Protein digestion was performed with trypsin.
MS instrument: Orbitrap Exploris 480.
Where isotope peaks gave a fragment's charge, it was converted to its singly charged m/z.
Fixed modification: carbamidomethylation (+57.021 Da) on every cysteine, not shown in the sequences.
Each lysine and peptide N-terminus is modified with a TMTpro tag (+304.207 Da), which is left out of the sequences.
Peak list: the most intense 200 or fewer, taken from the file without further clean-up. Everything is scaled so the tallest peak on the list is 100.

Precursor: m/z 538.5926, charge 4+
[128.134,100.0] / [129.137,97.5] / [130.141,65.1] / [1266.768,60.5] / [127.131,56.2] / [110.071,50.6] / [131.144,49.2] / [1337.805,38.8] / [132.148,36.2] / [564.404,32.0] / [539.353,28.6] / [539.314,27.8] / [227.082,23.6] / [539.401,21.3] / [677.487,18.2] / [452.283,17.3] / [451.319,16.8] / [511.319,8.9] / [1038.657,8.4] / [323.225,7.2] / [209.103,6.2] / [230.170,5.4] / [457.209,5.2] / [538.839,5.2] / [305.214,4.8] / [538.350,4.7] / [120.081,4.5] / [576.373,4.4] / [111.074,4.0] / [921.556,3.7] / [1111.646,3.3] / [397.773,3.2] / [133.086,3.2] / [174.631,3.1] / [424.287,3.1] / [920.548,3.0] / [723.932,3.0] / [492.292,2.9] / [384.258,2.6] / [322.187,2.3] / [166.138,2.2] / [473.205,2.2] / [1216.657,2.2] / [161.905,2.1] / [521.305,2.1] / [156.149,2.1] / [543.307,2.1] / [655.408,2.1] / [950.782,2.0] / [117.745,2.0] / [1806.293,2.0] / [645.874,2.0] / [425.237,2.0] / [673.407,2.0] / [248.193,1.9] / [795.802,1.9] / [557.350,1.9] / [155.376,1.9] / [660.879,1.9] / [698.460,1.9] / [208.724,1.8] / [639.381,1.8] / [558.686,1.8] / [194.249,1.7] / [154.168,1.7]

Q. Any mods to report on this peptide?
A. None to report.

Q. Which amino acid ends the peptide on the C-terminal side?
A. Lysine, symbol K.

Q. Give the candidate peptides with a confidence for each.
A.
  KGPFIDAHLLK, confident

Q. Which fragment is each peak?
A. 451.319 = y1, 564.404 = y2, 677.487 = y3, 557.350 = y7^2+, 397.773 = b2^2+, 1038.657 = b4, 576.373 = b5^2+, 1266.768 = b6, 1337.805 = b7, 492.292 = b8^3+, 511.319 = b4-17^2+, 209.103 = int(AH), 322.187 = int(AHL), 110.071 = Imm-H, 120.081 = Imm-F, 305.214 = intact tag, 127.131 = reporter ion, 128.134 = reporter ion, 129.137 = reporter ion, 130.141 = reporter ion, 131.144 = reporter ion, 132.148 = reporter ion, 111.074 = Imm-H M+1